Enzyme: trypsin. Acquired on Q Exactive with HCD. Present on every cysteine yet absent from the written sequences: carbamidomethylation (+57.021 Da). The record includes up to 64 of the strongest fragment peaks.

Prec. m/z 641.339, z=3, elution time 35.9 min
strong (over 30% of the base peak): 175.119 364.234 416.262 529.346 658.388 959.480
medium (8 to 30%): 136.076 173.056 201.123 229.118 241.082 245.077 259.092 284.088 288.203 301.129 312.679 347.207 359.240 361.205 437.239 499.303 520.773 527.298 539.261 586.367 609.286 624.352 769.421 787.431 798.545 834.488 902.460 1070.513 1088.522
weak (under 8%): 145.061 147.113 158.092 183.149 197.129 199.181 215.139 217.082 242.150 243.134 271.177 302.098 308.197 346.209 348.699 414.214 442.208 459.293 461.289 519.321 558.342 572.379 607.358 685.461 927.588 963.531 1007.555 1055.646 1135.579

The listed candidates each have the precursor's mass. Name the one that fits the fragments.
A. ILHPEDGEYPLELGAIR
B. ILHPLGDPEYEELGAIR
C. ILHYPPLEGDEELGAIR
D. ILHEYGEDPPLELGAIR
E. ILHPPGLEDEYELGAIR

ILHYPPLEGDEELGAIR, listed as C. In terms of matched b and y ions, the counts are 8 for A, 10 for B, 18 for C, 7 for D and 9 for E.

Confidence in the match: 99%
What each peak is: 136.076 Imm-Y, 145.061 GD-CO internal, 158.092 y1-NH3, 173.056 GD internal, 175.119 y1, 199.181 a2, 215.139 LE-CO internal, 217.082 DE-CO internal, 241.082 EE-H2O internal, 242.150 LGA internal, 243.134 LE internal, 245.077 DE internal, 259.092 EE internal, 271.177 y2-NH3, 284.088 EGD-H2O internal, 288.203 y2, 301.129 HY internal, 302.098 EGD internal, 308.197 PPL internal, 312.679 b5++, 359.240 y3, 361.205 b6++, 364.234 b3, 414.214 LHY internal, 416.262 y4, 437.239 PPLE internal, 499.303 a4, 527.298 b4, 529.346 y5, 609.286 PPLEGD internal, 624.352 b5, 658.388 y6, 769.421 y7-H2O, 787.431 y7, 834.488 b7, 902.460 y8, 959.480 y9, 963.531 b8, 1070.513 y10-H2O, 1088.522 y10, 1135.579 b10